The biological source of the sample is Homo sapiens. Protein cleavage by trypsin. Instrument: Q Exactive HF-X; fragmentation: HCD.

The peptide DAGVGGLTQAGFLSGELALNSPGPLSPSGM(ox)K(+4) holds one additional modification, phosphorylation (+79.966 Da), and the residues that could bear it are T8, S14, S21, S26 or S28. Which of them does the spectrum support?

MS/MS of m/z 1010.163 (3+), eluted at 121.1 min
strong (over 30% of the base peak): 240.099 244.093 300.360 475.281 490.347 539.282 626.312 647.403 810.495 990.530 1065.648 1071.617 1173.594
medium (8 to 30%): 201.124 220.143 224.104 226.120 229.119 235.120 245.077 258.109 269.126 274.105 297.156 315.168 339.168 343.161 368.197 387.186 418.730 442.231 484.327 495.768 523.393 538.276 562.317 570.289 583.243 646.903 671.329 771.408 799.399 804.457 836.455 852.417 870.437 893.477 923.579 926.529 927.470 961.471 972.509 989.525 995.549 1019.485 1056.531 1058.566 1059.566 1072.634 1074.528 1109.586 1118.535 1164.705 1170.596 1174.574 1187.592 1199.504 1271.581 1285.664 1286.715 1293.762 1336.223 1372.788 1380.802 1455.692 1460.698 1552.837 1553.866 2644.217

Site: S21. Peptide: DAGVGGLTQAGFLSGELALNS(ph)PGPLSPSGM(ox)K(+4). Looking at y6 at 626.312, y8 at 836.455 and y10 at 990.530, the match is with S21, not with S26. y12 at 1271.581, y14 at 1455.692 and b16 at 1460.698 can be matched with the modification on S21, but not with it on S14. The site that agrees with y5 at 539.282, y6 at 626.312 and y10 at 990.530 is S21 and not S28.

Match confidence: almost certain, 99%
Labelled peaks: 442.231 -> y4 | 539.282 -> y5 +P | 626.312 -> y6 +S | 836.455 -> y8 +PL | 418.730 -> y8(2+) | 893.477 -> y9 +G | 990.530 -> y10 +P | 495.768 -> y10(2+) | 1271.581 -> y12 +NS(ph) | 1455.692 -> y14 +AL | 244.093 -> b3 +DAG | 343.161 -> b4 +V | 570.289 -> b7 +GGL | 671.329 -> b8 +T | 799.399 -> b9 +Q | 870.437 -> b10 +A | 927.470 -> b11 +G | 1074.528 -> b12 +F | 1187.592 -> b13 +L | 1460.698 -> b16 +SGE | 475.281 -> y5-CH4SO | 562.317 -> y6-CH4SO | 926.529 -> y10-CH4SO | 972.509 -> y10-H2O | 1059.566 -> y11-H3PO4 | 1173.594 -> y12-H3PO4 | 852.417 -> b10-H2O | 1056.531 -> b12-H2O | 1170.596 -> b13-NH3 | 315.168 -> a4 | 771.408 -> a9 | 274.105 -> internal-SGE